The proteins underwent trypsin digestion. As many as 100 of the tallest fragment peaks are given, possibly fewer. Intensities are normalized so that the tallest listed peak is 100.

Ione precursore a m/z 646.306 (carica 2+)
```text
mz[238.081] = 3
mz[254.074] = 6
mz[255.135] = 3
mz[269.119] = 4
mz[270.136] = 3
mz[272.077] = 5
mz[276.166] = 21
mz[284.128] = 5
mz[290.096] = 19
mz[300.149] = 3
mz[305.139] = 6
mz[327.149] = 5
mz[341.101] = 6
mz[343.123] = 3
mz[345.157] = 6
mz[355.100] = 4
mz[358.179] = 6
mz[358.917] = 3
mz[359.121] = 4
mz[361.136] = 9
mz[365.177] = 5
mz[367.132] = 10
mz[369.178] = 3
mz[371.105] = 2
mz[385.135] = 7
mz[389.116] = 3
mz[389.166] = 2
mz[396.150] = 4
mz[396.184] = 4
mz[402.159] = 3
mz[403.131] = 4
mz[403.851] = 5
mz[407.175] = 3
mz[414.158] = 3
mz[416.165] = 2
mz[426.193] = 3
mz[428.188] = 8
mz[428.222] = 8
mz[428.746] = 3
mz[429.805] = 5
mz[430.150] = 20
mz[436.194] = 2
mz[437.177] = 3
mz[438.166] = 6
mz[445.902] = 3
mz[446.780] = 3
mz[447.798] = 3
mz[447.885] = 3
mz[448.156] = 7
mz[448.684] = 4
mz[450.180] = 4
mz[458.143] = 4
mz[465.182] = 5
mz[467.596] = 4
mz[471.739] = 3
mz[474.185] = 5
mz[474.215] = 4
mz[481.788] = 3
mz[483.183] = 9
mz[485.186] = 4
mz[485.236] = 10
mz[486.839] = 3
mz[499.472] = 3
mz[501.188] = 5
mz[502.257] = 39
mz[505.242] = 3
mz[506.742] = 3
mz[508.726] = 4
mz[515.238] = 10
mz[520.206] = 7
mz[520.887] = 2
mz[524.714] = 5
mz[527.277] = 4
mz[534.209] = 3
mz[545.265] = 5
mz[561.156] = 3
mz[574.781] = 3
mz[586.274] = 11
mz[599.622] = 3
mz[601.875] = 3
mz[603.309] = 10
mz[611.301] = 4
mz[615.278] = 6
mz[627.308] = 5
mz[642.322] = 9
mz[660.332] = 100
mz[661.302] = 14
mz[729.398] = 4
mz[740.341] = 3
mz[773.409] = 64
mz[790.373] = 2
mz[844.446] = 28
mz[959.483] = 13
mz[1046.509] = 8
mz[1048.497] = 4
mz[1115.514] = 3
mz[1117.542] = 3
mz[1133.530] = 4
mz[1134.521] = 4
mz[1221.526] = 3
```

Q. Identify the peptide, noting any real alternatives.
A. ASSSDALGTPETR
Chance of being right: 0.99

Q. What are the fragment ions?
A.
276.166  y2
290.096  int(SSD)
361.136  int(SSDA)
430.150  b5-H2O
471.739  y9-NH3²⁺
485.236  y4-NH3
501.188  b6-H2O
502.257  y4
515.238  y10-NH3²⁺
586.274  y5-NH3
603.309  y5
642.322  y6-H2O
660.332  y6
773.409  y7
790.373  b9
844.446  y8
959.483  y9
1046.509  y10
1115.514  y11-H2O
1133.530  y11

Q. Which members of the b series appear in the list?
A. b9.